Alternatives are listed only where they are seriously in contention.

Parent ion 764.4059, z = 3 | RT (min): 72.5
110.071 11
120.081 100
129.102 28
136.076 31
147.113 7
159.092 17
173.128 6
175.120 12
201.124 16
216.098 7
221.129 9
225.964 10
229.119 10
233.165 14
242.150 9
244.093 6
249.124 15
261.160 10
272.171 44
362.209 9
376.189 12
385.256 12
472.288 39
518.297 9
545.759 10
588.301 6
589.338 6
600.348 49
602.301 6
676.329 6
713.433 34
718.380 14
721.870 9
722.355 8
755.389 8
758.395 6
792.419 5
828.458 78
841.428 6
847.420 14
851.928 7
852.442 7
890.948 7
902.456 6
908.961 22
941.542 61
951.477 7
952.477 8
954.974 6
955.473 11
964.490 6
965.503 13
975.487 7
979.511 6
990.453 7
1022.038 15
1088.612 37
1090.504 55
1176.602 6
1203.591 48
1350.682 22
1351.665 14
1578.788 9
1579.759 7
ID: KLFEAEEQDLFLDIQSLPR (confidence 99%)
Share of listed intensity explained: 70%
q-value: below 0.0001
Observed mass: 2290.196 Da
Residues whose order the peaks leave open: K1-E4
Peaks accounted for: y1+ = 175.120 | y2+ = 272.171 | y3+ = 385.256 | y4+ = 472.288 | y5+ = 600.348 | y6+ = 713.433 | y7+ = 828.458 | y8+ = 941.542 | y9+ = 1088.612 | y14++ = 851.928 | b4+ = 518.297 | b5+ = 589.338 | b6+ = 718.380 | b7+ = 847.420 | b8+ = 975.487 | b9+ = 1090.504 | b9++ = 545.759 | b10+ = 1203.591 | b10++ = 602.301 | b11+ = 1350.682 | b13+ = 1578.788 | parent-H2O+++ = 758.395 | int(SL-CO) = 173.128 | int(SL) = 201.124 | int(QS) = 216.098 | int(DL) = 229.119 | int(LF-CO) = 233.165 | int(IQ) = 242.150 | int(QD) = 244.093 | int(LF) = 261.160 | int(DLF) = 376.189 | immonium F = 120.081

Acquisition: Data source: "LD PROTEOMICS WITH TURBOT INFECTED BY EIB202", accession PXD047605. The sample comes from Scophthalmus maximus. Sample conditions: material: liver lipid droplets; time: 48 hours post-injection; treatment: PBS injection (control). Digestion: trypsin. Note that the data were acquired on Q Exactive HF with HCD fragmentation.